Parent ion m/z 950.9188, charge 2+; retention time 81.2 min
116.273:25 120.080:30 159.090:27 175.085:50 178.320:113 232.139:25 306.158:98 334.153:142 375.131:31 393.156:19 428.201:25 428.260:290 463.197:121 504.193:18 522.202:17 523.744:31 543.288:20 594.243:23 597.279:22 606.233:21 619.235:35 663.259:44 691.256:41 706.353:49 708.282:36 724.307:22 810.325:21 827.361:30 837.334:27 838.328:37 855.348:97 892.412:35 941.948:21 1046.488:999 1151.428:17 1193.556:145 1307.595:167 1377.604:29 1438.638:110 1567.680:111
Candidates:
1. FWEMNFPGGEYDPVGR, 99%
PTMs: none | Formula: C88H117N21O25S | Theoretical neutral mass: 1899.8250 Da | Error: -1.0 ppm | Observed mass: 1899.823 Da | Order taken from the database: F1-W2, P7-G8, G9-E10, P13-V14, G15-R16
Assignments: 120.080 Imm-F; 159.090 Imm-W; 232.139 y2; 306.158 a2; 334.153 b2; 375.131 internal-EMN; 393.156 internal-MNF; 428.260 y4; 463.197 b3; 522.202 internal-EMNF; 523.744 y10^2; 543.288 y5; 594.243 b4; 597.279 y11^2; 619.235 internal-PGGEYD; 691.256 b5-NH3; 706.353 y6; 708.282 b5; 837.334 b6-H2O; 838.328 b6-NH3; 855.348 b6; 892.412 y8; 1046.488 y10; 1193.556 y11; 1307.595 y12; 1438.638 y13; 1567.680 y14

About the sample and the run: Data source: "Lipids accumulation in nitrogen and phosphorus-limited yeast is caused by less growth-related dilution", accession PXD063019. Organisms in this study: Yarrowia lipolytica and Rhodotorula toruloides. The digesting enzyme was trypsin. Fragmentation technique: HCD.